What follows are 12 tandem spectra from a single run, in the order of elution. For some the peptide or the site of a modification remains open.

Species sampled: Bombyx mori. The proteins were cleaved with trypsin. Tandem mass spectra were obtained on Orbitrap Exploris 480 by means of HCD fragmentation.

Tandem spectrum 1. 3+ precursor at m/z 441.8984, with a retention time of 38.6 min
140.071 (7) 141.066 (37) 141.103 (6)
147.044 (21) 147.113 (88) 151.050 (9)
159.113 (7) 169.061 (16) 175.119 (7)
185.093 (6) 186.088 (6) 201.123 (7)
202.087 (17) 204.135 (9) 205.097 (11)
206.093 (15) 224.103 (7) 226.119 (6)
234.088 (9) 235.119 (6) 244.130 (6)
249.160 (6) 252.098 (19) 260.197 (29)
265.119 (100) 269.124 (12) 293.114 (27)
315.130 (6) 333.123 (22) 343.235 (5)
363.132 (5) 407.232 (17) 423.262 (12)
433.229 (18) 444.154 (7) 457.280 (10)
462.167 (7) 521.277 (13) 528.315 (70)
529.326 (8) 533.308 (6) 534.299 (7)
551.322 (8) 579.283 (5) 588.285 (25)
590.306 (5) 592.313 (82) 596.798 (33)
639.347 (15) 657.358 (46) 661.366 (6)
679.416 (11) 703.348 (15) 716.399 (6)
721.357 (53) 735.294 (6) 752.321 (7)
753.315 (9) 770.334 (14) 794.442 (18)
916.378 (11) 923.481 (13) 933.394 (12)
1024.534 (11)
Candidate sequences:
1. HPALQTQEIMR	doubtful, 35%
Neutral mass: 1322.673 Da
Interpreted peaks:
ion	m/z
y1	175.119
b2	235.119

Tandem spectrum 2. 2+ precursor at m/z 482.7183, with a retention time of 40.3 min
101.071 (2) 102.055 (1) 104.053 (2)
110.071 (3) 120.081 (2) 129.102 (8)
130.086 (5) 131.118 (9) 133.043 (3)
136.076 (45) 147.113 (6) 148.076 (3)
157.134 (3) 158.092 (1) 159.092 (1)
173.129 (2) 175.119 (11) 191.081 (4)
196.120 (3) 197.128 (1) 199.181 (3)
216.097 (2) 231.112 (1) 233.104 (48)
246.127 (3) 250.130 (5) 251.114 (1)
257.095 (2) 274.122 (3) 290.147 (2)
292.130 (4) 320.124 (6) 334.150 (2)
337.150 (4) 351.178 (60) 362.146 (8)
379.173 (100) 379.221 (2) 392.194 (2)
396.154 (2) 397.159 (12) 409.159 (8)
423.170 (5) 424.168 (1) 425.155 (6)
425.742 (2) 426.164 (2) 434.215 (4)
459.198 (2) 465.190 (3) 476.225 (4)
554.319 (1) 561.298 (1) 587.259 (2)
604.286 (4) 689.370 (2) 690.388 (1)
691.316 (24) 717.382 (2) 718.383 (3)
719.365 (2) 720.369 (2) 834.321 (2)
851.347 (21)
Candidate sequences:
1. IC(cam)SQWDR	confident, 99%
Error: -1.2 ppm
Bonds covered: 6 of 6
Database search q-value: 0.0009
Neutral mass: 963.422 Da
Interpreted peaks:
ion	m/z
immonium Q	101.071
immonium C(cam)	133.043
y1-NH3	158.092
immonium W	159.092
y1	175.119
a2	246.127
b2	274.122
y2	290.147
y3-NH3	459.198
y3	476.225
y4-NH3	587.259
y4	604.286
y5	691.316
y6-NH3	834.321
y6	851.347

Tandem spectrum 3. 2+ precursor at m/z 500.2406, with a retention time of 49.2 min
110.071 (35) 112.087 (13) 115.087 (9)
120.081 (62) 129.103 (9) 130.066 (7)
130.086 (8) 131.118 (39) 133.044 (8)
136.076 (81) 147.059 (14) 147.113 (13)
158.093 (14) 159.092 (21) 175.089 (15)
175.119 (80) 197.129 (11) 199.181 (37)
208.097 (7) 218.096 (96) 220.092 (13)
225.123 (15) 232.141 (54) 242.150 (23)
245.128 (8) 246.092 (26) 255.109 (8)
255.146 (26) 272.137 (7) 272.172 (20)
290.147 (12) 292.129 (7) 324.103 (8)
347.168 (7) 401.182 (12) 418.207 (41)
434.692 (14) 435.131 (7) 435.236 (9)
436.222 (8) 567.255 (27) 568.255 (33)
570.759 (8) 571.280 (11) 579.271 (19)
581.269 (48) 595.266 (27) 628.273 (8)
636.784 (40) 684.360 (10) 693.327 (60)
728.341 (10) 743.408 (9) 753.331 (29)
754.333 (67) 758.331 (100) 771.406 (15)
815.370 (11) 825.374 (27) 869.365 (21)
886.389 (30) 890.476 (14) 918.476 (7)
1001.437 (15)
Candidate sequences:
1. IQYC(cam)YPR	confident, 99%
Error: +2.3 ppm
Bonds covered: 6 of 6
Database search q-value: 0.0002
Neutral mass: 998.467 Da
Interpreted peaks:
ion	m/z
immonium R-NH3	112.087
immonium C(cam)	133.044
immonium Y	136.076
y1-NH3	158.093
y1	175.119
b2-NH3	225.123
b2	242.150
y2-NH3	255.146
y2	272.172
y3-NH3	418.207
y3	435.236
y4	595.266
y5	758.331
y6-NH3	869.365
y6	886.389

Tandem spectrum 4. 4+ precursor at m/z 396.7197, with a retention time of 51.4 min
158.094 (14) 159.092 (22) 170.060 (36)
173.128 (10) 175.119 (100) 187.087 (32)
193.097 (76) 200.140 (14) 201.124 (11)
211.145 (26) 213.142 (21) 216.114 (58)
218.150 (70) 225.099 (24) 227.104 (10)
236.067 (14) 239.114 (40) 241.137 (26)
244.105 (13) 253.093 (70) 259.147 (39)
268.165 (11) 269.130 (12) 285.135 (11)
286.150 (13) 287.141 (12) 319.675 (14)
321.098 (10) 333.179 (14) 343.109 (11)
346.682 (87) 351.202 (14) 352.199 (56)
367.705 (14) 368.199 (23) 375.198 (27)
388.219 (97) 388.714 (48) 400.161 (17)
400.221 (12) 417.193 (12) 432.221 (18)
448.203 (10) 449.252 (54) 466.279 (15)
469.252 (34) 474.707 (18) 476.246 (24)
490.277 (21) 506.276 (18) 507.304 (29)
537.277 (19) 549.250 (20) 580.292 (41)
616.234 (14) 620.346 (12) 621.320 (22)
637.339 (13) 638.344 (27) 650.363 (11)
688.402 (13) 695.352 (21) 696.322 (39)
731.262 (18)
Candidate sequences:
1. THLPGYVQNADKLK	fairly confident, 90%
Error: +1.9 ppm
Bonds covered: 5 of 13
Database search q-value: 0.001
Neutral mass: 1582.850 Da
Interpreted peaks:
ion	m/z
b2	239.114
b3	352.199
y7-NH3(2+)	400.221
b4	449.252
b5	506.276
y6	688.402

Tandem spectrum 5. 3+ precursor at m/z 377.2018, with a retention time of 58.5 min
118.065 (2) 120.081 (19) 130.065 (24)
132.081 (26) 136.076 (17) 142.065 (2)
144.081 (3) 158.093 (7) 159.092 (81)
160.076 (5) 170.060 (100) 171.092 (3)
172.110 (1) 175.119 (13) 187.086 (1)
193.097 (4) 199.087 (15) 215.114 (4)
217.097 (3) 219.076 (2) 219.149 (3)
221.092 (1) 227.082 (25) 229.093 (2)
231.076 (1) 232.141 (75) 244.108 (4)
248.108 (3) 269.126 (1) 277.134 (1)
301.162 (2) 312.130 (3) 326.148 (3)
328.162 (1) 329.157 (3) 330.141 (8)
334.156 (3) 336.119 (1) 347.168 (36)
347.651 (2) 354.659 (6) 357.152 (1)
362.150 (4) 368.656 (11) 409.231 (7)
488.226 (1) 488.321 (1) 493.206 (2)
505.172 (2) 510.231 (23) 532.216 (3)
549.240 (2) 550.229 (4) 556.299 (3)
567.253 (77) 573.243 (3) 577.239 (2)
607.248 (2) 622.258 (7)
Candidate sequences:
1. FVNNVFPHR	fairly confident, 90%
Error: +0.6 ppm
Bonds covered: 3 of 8
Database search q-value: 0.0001
Neutral mass: 1128.584 Da
Interpreted peaks:
ion	m/z
immonium F	120.081
y1-NH3	158.093
y1	175.119
a2	219.149
y3	409.231
y4	556.299

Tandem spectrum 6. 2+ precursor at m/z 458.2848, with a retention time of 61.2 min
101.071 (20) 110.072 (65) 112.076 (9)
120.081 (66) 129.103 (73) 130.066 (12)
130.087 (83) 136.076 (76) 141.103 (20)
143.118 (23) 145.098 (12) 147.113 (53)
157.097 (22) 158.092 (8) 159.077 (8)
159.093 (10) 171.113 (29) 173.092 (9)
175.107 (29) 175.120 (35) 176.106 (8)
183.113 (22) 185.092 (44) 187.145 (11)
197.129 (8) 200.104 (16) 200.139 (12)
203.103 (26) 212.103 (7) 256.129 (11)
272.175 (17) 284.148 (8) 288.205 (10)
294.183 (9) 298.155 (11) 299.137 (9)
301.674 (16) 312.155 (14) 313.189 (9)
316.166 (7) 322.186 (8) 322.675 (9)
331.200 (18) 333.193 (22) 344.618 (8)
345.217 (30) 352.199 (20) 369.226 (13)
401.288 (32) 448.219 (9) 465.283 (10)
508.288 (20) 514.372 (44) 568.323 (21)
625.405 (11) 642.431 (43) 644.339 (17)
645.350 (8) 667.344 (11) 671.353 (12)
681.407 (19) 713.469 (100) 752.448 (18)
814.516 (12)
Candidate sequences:
1. TTAQILIR	confident, 99%
Error: +0.1 ppm
Bonds covered: 7 of 7
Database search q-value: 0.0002
Neutral mass: 914.555 Da
Interpreted peaks:
ion	m/z
immonium Q	101.071
y1-NH3	158.092
a2	175.107
y1	175.120
b2-H2O	185.092
b2	203.103
b3-H2O	256.129
y2	288.205
AQI internal	313.189
y3	401.288
y4	514.372
y5-NH3	625.405
y5	642.431
y6	713.469
y7	814.516

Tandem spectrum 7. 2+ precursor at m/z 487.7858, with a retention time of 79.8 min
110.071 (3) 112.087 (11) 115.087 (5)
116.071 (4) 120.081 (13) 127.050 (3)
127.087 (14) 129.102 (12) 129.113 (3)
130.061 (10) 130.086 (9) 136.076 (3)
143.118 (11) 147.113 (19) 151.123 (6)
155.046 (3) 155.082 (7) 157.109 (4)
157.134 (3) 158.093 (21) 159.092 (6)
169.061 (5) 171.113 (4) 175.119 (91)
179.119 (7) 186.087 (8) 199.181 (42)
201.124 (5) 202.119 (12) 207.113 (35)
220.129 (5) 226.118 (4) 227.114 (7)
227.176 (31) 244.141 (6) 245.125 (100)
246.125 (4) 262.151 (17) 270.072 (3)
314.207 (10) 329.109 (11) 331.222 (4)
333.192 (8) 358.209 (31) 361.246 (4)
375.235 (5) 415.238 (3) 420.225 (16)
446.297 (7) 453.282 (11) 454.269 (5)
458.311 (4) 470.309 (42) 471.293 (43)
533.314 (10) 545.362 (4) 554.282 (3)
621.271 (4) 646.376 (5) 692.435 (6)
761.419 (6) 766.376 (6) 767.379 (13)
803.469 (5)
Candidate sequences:
1. GPQFAITIK	fairly confident, 90%
Error: -2.7 ppm
Bonds covered: 5 of 8
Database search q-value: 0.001
Neutral mass: 973.557 Da
Interpreted peaks:
ion	m/z
immonium F	120.081
a2	127.087
y1-H2O	129.102
y1-NH3	130.086
y1	147.113
b2	155.082
y3	361.246
y5	545.362
y6	692.435
y7-NH3	803.469

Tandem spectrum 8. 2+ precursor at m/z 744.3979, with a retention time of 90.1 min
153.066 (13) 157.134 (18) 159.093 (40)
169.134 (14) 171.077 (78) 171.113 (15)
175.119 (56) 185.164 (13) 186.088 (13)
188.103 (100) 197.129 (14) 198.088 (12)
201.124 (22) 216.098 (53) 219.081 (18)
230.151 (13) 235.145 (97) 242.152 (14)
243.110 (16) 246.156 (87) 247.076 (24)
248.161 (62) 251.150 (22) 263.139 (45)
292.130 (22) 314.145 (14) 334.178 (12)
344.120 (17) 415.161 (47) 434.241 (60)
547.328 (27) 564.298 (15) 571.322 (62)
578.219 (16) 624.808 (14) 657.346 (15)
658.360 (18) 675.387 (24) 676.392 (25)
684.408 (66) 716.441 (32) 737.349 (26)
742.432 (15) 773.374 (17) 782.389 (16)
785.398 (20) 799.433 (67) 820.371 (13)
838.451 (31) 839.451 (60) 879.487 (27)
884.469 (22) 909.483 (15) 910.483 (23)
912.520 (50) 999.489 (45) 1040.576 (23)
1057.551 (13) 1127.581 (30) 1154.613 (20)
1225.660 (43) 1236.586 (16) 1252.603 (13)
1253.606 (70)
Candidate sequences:
1. YVANQLDLPLDAR	confident, 99%
Error: +2.2 ppm
Bonds covered: 9 of 12
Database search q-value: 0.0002
Neutral mass: 1486.781 Da
Interpreted peaks:
ion	m/z
y1	175.119
a2	235.145
y2	246.156
b2	263.139
ANQ internal	314.145
b3	334.178
y5	571.322
y6	684.408
y7	799.433
y8	912.520
y9	1040.576
y10	1154.613
y11	1225.660

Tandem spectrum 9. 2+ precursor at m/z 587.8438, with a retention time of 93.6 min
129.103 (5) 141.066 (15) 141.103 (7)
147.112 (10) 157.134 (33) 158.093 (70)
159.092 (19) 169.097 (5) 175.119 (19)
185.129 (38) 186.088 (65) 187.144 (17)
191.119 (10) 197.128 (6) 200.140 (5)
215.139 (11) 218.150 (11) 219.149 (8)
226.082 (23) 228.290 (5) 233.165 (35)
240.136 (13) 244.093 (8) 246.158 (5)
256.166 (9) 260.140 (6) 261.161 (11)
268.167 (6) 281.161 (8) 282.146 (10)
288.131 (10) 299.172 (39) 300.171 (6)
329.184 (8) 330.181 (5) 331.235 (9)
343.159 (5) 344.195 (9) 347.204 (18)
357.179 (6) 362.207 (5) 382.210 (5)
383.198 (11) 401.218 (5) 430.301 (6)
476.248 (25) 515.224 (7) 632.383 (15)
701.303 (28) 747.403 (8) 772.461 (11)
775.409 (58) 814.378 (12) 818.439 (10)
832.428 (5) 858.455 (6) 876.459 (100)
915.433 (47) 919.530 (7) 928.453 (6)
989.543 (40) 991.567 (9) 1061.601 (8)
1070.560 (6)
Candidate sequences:
1. LAAFNDIVLAK	fairly confident, 90%
Error: -2.3 ppm
Bonds covered: 8 of 10
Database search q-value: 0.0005
Neutral mass: 1173.673 Da
Interpreted peaks:
ion	m/z
y1-H2O	129.103
y1	147.112
a2	157.134
b2	185.129
y2-H2O	200.140
y2	218.150
b3	256.166
y3	331.235
y4	430.301
y7	772.461
y8	919.530
y10	1061.601

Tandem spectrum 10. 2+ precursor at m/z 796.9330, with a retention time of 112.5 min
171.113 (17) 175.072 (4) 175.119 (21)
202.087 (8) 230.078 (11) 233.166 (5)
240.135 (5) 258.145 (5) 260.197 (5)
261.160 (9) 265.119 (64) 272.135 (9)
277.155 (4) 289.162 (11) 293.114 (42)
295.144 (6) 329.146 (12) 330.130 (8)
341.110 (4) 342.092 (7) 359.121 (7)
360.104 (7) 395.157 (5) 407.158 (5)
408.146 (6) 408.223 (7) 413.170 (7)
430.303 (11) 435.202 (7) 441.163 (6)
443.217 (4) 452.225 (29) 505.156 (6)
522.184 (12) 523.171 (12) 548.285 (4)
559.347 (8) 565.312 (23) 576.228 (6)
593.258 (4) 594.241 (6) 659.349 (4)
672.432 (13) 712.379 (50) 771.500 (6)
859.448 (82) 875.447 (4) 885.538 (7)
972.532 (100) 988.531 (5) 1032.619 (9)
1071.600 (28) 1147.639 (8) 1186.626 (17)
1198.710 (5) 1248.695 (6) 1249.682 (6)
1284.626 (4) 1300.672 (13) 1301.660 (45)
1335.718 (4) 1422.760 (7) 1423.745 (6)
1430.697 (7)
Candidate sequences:
1. GISSTDFNVLEGLIK	confident, 99%
Error: +3.6 ppm
Bonds covered: 11 of 14
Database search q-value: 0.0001
Neutral mass: 1591.851 Da
Interpreted peaks:
ion	m/z
b2	171.113
b3-H2O	240.135
b3	258.145
y2	260.197
y4	430.303
y5	559.347
y10-H2O(2+)	565.312
y6	672.432
y7	771.500
y8	885.538
y9	1032.619
y10	1147.639
y11	1248.695
y12	1335.718
y13	1422.760
Probable co-eluting peptide: YENDVLFFIYNR, 2+, precursor 796.89. Ions: y1 175.119, y2 289.162, b2 293.114, b3 407.158, y3 452.225, b4 522.184, y5 712.379, y6 859.448, y7 972.532, y8 1071.600, y9 1186.626, y10 1300.672

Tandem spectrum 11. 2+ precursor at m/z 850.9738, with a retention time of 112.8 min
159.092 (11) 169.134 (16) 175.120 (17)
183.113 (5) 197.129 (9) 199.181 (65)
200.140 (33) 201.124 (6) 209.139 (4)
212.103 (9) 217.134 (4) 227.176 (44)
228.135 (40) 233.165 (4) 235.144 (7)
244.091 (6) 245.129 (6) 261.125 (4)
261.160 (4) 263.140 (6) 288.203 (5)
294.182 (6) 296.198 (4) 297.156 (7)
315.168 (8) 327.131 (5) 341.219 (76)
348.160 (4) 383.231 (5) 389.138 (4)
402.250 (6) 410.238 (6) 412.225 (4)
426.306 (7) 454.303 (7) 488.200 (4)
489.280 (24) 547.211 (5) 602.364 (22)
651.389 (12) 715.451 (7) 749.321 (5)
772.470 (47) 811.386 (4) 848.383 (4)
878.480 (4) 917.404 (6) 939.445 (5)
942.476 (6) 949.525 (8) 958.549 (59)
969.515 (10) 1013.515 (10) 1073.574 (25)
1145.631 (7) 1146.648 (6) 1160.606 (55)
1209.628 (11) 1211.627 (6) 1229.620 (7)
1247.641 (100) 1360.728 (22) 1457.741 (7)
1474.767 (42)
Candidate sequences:
1. IINLSSDWGLLSNIR	confident, 99%
Error: +4.3 ppm
Bonds covered: 13 of 14
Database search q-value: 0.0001
Neutral mass: 1699.933 Da
Interpreted peaks:
ion	m/z
immonium W	159.092
y1	175.120
LS-H2O internal	183.113
a2	199.181
IN-CO internal	200.140
LS internal	201.124
b2	227.176
IN internal	228.135
y2	288.203
NLS-H2O internal	297.156
NLS internal	315.168
b3	341.219
y3	402.250
a4	426.306
b4	454.303
y4	489.280
y5	602.364
y6	715.451
y7	772.470
y8	958.549
y9	1073.574
y10	1160.606
y11-H2O	1229.620
y11	1247.641
y12	1360.728
y13-NH3	1457.741
y13	1474.767

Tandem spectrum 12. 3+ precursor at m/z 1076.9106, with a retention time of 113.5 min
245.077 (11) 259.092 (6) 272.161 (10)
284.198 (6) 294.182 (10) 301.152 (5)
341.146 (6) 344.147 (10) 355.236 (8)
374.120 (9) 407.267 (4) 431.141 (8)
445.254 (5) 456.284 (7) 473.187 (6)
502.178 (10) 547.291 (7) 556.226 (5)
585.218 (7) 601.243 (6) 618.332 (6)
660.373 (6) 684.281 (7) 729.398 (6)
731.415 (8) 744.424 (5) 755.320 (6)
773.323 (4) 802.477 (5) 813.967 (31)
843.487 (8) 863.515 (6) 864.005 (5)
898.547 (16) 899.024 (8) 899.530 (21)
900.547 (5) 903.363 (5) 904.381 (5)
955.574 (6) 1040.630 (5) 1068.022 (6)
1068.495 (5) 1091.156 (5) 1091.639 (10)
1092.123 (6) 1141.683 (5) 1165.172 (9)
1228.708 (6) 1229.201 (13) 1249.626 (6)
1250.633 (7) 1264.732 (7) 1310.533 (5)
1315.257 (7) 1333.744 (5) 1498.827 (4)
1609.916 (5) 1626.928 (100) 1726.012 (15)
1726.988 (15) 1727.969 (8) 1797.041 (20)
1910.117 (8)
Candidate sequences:
1. VDEEGATAGAFTGLIAVPTSSLSRPPPSLLFK	fairly confident, 90%
Error: +0.7 ppm
Bonds covered: 14 of 31
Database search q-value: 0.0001
Neutral mass: 3227.710 Da
Interpreted peaks:
ion	m/z
DE internal	245.077
TGL internal	272.161
GLI internal	284.198
y2	294.182
GATA internal	301.152
b3	344.147
GLIA internal	355.236
DEE internal	374.120
y3	407.267
DEEG internal	431.141
b4	473.187
b6	601.243
b7-H2O	684.281
b8-H2O	755.320
b8	773.323
y15(2+)	813.967
y16(2+)	863.515
y8	898.547
y17(2+)	899.024
y18(2+)	955.574
y20(2+)	1040.630
y21(2+)	1091.156
y10	1141.683
y24(2+)	1228.708
y24(2+) 13C	1229.201
y30-H2O(2+)	1498.827
y15-NH3	1609.916
y15	1626.928
y16	1726.012
y17	1797.041
y18	1910.117